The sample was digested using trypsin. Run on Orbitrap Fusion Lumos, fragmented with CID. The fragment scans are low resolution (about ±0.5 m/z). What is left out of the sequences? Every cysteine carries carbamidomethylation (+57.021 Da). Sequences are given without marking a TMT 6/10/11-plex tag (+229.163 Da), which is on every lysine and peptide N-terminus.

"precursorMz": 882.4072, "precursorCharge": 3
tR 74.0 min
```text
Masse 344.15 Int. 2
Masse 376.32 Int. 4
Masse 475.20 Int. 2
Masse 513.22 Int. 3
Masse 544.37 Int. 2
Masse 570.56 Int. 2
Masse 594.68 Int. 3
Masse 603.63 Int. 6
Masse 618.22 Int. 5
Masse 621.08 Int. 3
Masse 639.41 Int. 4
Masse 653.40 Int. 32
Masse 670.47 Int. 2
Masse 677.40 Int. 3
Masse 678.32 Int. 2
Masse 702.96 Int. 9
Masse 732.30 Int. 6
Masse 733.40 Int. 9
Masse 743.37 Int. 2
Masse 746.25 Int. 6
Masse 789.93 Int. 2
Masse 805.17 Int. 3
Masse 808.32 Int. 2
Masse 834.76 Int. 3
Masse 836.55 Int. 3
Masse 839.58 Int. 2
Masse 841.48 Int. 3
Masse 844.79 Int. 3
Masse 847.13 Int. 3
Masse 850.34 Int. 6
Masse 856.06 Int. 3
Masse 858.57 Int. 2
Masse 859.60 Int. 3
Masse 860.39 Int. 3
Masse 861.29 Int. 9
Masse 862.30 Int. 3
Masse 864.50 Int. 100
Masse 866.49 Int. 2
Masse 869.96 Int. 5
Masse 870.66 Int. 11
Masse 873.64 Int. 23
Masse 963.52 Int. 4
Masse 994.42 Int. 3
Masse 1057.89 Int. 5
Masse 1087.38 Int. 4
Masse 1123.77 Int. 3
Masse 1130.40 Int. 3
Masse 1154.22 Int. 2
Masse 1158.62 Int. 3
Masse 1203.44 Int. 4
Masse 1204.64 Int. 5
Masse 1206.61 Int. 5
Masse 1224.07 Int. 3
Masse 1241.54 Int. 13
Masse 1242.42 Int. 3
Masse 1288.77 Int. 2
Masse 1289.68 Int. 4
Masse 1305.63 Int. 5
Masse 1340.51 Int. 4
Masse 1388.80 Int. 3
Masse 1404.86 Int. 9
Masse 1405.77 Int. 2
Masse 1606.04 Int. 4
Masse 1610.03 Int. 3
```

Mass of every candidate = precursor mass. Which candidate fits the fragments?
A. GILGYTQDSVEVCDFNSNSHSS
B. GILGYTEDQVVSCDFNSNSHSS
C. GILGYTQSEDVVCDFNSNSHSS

B, peptide GILGYTEDQVVSCDFNSNSHSS. b and y ions matched in the spectrum: 9 for A, 18 for B and 9 for C.

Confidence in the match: very strong, 99%
Fragment annotation: 618.22 (y6+), 732.30 (y7+), 994.42 (y9+), 1241.54 (y11+), 1340.51 (y12+), 733.40 (b5+), 963.52 (b7+), 1206.61 (b9+), 1305.63 (b10+), 653.40 (b10++), 1404.86 (b11+), 702.96 (b11++), 1158.62 (b19++), 861.29 (y8-H2O+), 1242.42 (y11+ iso1), 1405.77 (b11+ iso1)